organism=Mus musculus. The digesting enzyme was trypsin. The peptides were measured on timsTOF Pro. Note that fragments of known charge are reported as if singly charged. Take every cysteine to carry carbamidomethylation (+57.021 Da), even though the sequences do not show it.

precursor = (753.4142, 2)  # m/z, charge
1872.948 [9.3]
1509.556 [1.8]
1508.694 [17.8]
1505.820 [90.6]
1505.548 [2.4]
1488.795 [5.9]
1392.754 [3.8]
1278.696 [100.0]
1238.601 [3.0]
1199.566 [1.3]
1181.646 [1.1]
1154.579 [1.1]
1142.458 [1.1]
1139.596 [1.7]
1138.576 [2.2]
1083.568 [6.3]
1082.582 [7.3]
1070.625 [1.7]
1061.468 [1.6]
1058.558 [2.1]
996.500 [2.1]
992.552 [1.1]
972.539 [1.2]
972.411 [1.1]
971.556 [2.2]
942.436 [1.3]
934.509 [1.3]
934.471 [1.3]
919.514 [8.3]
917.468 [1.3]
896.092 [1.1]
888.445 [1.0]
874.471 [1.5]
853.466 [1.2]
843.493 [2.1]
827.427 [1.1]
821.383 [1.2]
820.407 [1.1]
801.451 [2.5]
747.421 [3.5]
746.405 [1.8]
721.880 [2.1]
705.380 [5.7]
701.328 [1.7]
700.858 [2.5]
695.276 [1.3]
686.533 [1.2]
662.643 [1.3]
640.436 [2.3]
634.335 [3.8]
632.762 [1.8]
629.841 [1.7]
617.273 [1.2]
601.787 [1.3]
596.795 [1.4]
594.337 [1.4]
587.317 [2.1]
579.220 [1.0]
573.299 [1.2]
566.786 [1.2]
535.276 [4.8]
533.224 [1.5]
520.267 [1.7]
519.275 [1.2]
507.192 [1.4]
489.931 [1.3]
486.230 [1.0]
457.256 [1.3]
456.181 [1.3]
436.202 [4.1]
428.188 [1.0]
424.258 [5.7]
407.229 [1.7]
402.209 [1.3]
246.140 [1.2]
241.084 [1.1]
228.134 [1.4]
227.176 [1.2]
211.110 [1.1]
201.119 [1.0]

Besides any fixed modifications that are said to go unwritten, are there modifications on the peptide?
Yes. Reportable: hydroxyisobutyrylation on K6.

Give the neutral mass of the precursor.
1504.814 Da = 2 × (m/z − 1.00728).

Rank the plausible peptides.
LNPVYK(hib)AVVSSDK, good

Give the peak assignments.
436.20 is y4, 535.28 is y5, 634.34 is y6, 705.38 is y7, 919.51 is y8, 1082.58 is y9, 1181.65 is y10, 1278.70 is y11, 1392.75 is y12, 228.13 is b2, 424.26 is b4, 587.32 is b5, 801.45 is b6, 971.56 is b8, 1070.63 is b9, 211.11 is b2-17, 407.23 is b4-17, 1505.82 is parent